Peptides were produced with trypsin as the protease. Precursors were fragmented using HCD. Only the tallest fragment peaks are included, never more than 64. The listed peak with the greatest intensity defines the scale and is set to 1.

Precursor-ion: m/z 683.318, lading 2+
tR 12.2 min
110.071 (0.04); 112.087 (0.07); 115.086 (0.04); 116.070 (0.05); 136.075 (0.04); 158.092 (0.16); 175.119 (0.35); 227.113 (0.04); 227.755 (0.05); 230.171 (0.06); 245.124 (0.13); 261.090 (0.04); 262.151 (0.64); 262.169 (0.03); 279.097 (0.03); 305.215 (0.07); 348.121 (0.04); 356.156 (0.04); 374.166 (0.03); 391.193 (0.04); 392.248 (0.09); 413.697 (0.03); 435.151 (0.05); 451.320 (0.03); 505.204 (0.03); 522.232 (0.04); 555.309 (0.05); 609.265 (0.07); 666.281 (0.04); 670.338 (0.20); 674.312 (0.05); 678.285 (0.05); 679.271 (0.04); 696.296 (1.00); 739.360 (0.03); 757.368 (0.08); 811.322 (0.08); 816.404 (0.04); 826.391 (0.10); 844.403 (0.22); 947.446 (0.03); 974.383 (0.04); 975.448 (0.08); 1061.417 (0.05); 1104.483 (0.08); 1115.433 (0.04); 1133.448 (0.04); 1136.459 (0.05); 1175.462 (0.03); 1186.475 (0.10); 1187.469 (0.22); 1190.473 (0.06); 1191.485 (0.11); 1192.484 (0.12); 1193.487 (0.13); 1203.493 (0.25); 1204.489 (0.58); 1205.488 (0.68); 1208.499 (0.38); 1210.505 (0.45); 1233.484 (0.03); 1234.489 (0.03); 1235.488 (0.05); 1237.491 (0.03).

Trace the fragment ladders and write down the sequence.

The precursor's neutral mass is 1364.621 Da, given m/z 683.318 and charge 2+.

y series, C-terminal end first, starting from the mass of water plus a proton (19.018):
y1 175.119: +156.101 = R
y2 262.151: +87.032 = S
y3 391.193: +129.042 = E
y4 522.232: +131.039 = M
y5 609.265: +87.033 = S
y6 696.296: +87.031 = S
y7 811.322: +115.026 = D
y8 974.383: +163.061 = Y
The gap from the last y ion to the whole peptide (MH+) is 391.25, which corresponds to S with the terminal +304.21

b ions: N-terminus first, starting mass one proton (1.007):
b1 392.248: +391.241 = S with the terminal +304.21
b2 555.309: +163.061 = Y
b3 670.338: +115.029 = D
b4 757.368: +87.030 = S
b5 844.403: +87.035 = S
b6 975.448: +131.045 = M
b7 1104.483: +129.035 = E
Gap from the last b ion to MH+ - H2O: 243.14 = a mass that would fit R + S

Sequence matched: [TMTpro]-SYDSSMESR (theoretical mass 1364.620 Da).

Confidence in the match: secure
Assignments:
m/z 696.296: y6+
m/z 262.151: y2+
m/z 175.119: y1+
m/z 844.403: b5+
m/z 670.338: b3+
m/z 158.092: y1-NH3+
m/z 245.124: y2-NH3+
m/z 826.391: b5-H2O+
m/z 392.248: b1+
m/z 975.448: b6+
m/z 757.368: b4+
m/z 1104.483: b7+
m/z 811.322: y7+
m/z 112.087: imm(R-NH3)
m/z 305.215: intact tag
m/z 609.265: y5+
m/z 678.285: y6-H2O+
m/z 674.312: prec-H2O++
m/z 555.309: b2+
m/z 435.151: int. SSME
m/z 261.090: int. ME
m/z 136.075: imm(Y)
m/z 391.193: y3+
m/z 974.383: y8+
m/z 816.404: a5+
m/z 348.121: int. SME
m/z 679.271: y6-NH3+
m/z 522.232: y4+
m/z 739.360: b4-H2O+
m/z 279.097: int. YD
m/z 505.204: y4-NH3+
m/z 947.446: a6+
m/z 374.166: y3-NH3+